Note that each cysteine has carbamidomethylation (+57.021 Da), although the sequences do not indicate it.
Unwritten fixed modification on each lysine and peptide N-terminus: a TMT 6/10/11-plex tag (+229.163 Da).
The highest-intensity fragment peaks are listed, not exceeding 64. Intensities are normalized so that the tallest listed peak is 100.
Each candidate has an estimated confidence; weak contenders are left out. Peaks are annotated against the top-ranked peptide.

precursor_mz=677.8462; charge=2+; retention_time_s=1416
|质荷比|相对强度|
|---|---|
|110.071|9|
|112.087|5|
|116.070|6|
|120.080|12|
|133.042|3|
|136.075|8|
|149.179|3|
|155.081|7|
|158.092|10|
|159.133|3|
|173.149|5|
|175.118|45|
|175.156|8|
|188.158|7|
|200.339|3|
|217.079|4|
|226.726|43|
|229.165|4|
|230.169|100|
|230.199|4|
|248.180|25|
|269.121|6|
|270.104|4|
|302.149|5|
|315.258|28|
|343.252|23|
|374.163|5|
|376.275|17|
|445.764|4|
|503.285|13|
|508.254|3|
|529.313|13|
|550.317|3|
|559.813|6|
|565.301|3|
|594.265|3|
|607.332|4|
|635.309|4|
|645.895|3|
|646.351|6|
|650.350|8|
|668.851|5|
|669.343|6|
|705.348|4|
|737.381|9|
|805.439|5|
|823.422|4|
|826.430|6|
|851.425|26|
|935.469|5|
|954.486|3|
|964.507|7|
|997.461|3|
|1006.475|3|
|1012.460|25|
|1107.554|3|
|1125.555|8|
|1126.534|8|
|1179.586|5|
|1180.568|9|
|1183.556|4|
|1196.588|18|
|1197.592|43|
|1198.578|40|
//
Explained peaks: 230.169 [cleaved tag], 175.118 [y1], 315.258 [a1], 851.425 [b5], 343.252 [b1], 503.285 [b2], 120.080 [immonium F], 158.092 [y1-NH3], 737.381 [b4], 650.350 [b3], 964.507 [b6], 669.343 [precursor-H2O++ 13C], 668.851 [precursor-H2O++], 374.163 [y3-NH3], 112.087 [immonium R-NH3], 823.422 [a5], 705.348 [y6], 133.042 [immonium C(cam)]
Shortlist:
1) ICFSNLSER - 90%
Mass error: -10.0 ppm | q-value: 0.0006 | Neutral mass: 1353.678 Da | Residues the ladder does not order: S7-E8

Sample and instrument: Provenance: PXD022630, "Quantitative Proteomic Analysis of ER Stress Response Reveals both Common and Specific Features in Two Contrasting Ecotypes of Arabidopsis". Sample: Arabidopsis thaliana. The sample: material: whole seedlings. The protease here was trypsin. Fragmentation: HCD; instrument: Q Exactive.